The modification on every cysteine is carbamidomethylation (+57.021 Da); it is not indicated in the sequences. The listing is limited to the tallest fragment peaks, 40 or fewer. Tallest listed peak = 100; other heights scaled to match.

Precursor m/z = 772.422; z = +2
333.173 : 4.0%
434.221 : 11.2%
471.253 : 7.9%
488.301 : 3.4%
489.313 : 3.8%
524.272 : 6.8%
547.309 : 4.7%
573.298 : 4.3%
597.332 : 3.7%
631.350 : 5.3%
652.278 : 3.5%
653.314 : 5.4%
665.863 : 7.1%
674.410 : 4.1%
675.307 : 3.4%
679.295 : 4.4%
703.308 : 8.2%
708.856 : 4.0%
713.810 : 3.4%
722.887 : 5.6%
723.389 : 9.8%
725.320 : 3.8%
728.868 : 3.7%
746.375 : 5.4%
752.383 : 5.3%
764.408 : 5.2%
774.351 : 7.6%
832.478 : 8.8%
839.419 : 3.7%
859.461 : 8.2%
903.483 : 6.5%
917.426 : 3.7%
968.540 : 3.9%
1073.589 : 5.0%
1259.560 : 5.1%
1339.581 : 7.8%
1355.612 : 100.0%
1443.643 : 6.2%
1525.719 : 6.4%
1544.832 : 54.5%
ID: VNKEGLNELITADK
Confidence: 0.99
Competing matches: n/a
Modified residues: none
Molecular formula: C66H114N18O24
Theoretical neutral mass: 1542.8253 Da
Intensity explained: 15%
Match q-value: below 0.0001
Source protein: Putative protein disulfide-isomerase C1F5.02 (SPAC1F5.02, Q10057)
Position in protein: 27-40
Residues the ladder does not order: K3-E4, G5-L6, N7-L9, A12-K14
Interpreted peaks: 333.173 y3+, 434.221 y4+, 471.253 b4+, 547.309 y5+, 597.332 b11-H2O++, 665.863 y12++, 722.887 y13++, 903.483 y8+, 1073.589 y10+

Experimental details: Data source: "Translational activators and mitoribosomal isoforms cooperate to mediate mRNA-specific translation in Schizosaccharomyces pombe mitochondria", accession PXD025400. Taxonomy: Schizosaccharomyces pombe 927. The sample: material: mitochondria; extract: anti-cMyc immunoprecipitate. Peptides were generated by digestion with trypsin. The instrument in this experiment was timsTOF Pro.